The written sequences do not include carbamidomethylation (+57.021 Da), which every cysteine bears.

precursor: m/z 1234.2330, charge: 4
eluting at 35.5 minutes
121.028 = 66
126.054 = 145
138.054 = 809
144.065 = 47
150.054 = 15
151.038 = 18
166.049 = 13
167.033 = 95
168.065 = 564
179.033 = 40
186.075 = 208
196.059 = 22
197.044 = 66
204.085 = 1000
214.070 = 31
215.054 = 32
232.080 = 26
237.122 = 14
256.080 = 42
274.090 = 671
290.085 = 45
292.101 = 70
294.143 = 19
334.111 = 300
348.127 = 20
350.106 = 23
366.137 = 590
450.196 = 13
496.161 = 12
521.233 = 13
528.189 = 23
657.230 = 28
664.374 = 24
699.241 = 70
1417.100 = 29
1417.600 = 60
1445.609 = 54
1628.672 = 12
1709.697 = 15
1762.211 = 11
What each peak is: -
Candidate: not identified
Measured neutral mass: 4932.903 Da

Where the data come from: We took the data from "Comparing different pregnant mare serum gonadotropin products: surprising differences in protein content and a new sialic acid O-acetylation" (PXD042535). This one is from Equus caballus. The study compares the protein composition and the site-specific N-glycosylation of four commercial pregnant mare serum gonadotropin (equine chorionic gonadotropin) products by proteomics. Each product is one run, analysed for protein identification and glycopeptides. Experimental condition: material: pregnant mare serum gonadotropin product; product: company B. Digestion: trypsin. The instrument used was Q Exactive.